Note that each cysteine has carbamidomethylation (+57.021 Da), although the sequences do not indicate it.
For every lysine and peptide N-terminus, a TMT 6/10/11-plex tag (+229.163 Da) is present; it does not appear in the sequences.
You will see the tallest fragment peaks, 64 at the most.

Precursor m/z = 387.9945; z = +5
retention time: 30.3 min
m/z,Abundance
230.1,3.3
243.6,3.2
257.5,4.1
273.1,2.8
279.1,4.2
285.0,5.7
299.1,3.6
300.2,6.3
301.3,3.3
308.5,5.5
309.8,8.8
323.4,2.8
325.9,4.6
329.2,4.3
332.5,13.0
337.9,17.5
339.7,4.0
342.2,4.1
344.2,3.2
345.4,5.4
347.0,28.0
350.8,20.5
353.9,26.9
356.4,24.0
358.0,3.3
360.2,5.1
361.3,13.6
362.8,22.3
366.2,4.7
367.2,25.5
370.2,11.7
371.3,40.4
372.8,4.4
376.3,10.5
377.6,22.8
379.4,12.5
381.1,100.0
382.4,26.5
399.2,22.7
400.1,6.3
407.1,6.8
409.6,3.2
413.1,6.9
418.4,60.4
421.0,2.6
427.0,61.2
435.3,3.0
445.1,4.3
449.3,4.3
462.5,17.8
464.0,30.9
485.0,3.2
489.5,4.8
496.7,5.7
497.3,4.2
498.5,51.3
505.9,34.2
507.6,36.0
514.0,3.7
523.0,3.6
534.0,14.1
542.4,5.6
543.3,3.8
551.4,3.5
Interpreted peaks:
y5²⁺: 362.8
y6²⁺: 427.0
y7²⁺: 462.5
y8²⁺: 505.9
b4²⁺: 350.8
b5²⁺: 399.2
b6²⁺: 464.0
b7²⁺: 507.6
b7-H2O²⁺: 498.5
b8-H2O²⁺: 534.0
Match: AFHDPESAQQHFHR
Confidence in the match: fairly confident
Modifications: only the fixed ones
Monoisotopic mass: 1934.9339 Da
Precursor mass error: +1.2 ppm
Intensity explained: 34%
Backbone bonds with an ion: 6 of 13
From protein: E3 SUMO-protein ligase ZNF451 (ZNF451, Q9Y4E5)
Species: Homo sapiens
Residues the ladder does not order: A1-D4, Q10-R14

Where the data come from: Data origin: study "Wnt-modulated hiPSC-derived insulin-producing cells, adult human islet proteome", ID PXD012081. Sample: Homo sapiens. Conditions of this sample: run type: fraction series; material: hiPSC-derived pancreatic endocrine cells and adult pancreatic islets (mixed in TMT pool); extract: basic pH reversed-phase peptide fraction. The digestion used trypsin. Peptides were fragmented with CID and the spectra were recorded on Orbitrap Fusion. Fragment m/z values are accurate only to about 0.5.